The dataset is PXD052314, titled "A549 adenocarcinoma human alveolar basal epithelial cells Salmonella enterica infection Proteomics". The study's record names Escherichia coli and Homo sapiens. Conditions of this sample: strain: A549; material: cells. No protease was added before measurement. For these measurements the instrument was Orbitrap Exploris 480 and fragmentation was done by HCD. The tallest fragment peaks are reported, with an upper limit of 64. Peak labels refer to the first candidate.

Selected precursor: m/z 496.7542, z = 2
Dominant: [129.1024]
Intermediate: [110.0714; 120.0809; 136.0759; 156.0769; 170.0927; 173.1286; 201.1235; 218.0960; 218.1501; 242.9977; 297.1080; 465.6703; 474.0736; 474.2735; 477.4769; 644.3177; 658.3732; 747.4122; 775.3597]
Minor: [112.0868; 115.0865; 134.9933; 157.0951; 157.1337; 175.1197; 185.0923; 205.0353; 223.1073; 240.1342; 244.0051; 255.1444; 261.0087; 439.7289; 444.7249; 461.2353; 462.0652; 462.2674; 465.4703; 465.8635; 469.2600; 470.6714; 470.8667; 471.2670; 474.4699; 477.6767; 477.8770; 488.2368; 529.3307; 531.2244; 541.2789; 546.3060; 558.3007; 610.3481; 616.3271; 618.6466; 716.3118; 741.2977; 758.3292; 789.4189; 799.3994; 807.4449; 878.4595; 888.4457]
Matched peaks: 112.0868 immonium R-NH3, 201.1235 y2-NH3, 218.0960 a2, 218.1501 y2, 439.7289 y7^2, 462.2674 y4, 488.2368 parent-NH3^2, 531.2244 b4, 644.3177 b5, 747.4122 y6, 758.3292 b6-NH3, 775.3597 b6, 878.4595 y7
Shortlist:
1. NMERIMKA - 99%
Mass error: -0.5 ppm
Matched intensity: 22%
Observed mass: 991.494 Da
Order not shown by the fragments: E3-R4, K7-A8